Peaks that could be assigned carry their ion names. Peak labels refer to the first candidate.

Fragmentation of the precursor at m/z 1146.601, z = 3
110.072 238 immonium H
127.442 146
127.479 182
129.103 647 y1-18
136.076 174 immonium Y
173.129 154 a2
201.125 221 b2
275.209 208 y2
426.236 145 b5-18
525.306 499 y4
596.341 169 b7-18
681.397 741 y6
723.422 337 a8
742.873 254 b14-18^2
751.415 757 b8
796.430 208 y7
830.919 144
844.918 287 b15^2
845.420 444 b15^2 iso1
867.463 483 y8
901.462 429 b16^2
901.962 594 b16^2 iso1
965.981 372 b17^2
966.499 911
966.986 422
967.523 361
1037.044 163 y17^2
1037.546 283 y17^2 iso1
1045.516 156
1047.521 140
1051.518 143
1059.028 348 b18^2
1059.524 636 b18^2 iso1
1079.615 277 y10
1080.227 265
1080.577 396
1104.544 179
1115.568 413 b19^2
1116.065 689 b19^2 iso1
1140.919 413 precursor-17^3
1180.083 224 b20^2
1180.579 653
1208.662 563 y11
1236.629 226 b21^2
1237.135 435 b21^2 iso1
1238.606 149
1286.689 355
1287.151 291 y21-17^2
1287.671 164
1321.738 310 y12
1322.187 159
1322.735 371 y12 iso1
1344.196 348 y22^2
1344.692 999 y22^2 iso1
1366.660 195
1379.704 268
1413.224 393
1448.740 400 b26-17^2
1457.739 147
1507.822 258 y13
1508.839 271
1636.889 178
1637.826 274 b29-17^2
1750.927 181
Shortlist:
* VTVGSVAHPMEEKHWIEWIELVADGVSYKK | secure, 99%
Chemical formula: C158H241N39O45S | Calculated monoisotopic mass: 3436.7489 Da | Backbone bonds with an ion: 15 of 29 | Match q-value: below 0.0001 | Protein's organism: Nitratidesulfovibrio vulgaris | Observed mass: 3436.781 Da | Order not fixed by the main ion series: V1-T2, V3-H8, P9-K13, H14-W15, G25-V26, S27-Y28

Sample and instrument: Species listed for the study: Nitratidesulfovibrio vulgaris str. Hildenborough and Methanococcus maripaludis S2. The sample: material: whole cells; medium: CCMA medium, anaerobic, 37 °C; time: stationary phase. The digestion used trypsin. Run on Orbitrap Exploris 480, fragmented with HCD.